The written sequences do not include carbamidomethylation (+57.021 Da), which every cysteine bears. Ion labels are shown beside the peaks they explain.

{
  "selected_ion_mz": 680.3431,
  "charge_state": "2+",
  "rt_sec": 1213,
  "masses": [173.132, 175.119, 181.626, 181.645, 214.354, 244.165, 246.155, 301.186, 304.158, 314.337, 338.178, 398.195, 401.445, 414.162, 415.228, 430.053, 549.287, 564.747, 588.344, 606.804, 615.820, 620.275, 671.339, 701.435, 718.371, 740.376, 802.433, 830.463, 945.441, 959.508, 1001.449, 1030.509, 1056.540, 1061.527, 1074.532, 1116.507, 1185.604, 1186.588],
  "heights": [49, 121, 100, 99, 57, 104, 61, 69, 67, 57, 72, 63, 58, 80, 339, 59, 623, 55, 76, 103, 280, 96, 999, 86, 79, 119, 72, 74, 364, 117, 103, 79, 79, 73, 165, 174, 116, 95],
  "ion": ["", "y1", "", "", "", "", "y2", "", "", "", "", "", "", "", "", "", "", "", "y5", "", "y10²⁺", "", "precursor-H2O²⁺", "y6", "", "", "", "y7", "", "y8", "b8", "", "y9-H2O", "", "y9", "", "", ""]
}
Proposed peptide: ERDEEITQLAR, very strong, 99%
Modified residues: none; Elemental formula: C55H94N18O22; Intensity explained: 39%; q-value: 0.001; Protein match: t-SNARE affecting a late Golgi compartment protein 2 (TLG2, Q08144); Location: 249-259; Protein's organism: Saccharomyces cerevisiae; Order not shown by the fragments: T7-Q8

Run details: Species sampled: Saccharomyces cerevisiae. Sample details: strain: BY4741; material: isolated vacuoles; genotype: vps35 deletion; time: stationary phase. Proteins were subjected to digestion with trypsin. The peptide ions were fragmented by HCD; the mass spectrometer was Orbitrap Eclipse.